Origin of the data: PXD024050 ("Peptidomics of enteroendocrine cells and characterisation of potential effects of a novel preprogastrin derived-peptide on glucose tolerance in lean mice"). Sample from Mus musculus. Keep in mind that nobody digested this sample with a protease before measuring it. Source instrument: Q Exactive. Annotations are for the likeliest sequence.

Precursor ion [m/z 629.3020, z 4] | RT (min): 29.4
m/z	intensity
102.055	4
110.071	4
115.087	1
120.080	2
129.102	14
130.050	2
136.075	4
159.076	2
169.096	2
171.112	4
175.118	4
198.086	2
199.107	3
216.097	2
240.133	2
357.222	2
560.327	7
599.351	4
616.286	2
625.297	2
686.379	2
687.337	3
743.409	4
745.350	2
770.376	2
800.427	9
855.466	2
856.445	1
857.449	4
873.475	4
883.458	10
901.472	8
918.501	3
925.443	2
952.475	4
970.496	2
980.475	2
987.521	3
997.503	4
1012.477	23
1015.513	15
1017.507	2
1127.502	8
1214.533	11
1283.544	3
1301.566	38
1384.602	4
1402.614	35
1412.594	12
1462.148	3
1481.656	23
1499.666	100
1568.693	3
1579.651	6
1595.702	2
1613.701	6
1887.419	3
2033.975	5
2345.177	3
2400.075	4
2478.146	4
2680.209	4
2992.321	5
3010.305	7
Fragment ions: 175.118 (y1+) | 560.327 (y5+) | 925.443 (y8+) | 1012.477 (y9+) | 1127.502 (y10+) | 1214.533 (y11+) | 1301.566 (y12+) | 1402.614 (y13+) | 1499.666 (y14+) | 1613.701 (y15+) | 357.222 (b3+) | 599.351 (b5+) | 686.379 (b6+) | 743.409 (b7+) | 800.427 (b8+) | 901.472 (b9+) | 1015.513 (b10+) | 745.350 (y7-NH3+) | 1283.544 (y12-H2O+) | 1384.602 (y13-H2O+) | 1481.656 (y14-H2O+) | 1595.702 (y15-H2O+) | 883.458 (b9-H2O+) | 997.503 (b10-H2O+) | 873.475 (a9+) | 987.521 (a10+) | 159.076 (GT internal) | 171.112 (PT-CO internal) | 198.086 (TN-H2O internal) | 199.107 (PT internal) | 216.097 (TN internal) | 102.055 (immonium E) | 136.075 (immonium Y)
Proposed sequence: LSRLESGGTNPTSSDSYSDRASAR (high)
Modified residues: none
Matched intensity: 75%
From protein: Protein phosphatase 1 regulatory subunit 12B (Ppp1r12b, Q8BG95)
Residues: 828-851
Organism: Mus musculus
Residues the ladder does not order: L1-R3, L4-E5, Y17-D19, R20-A23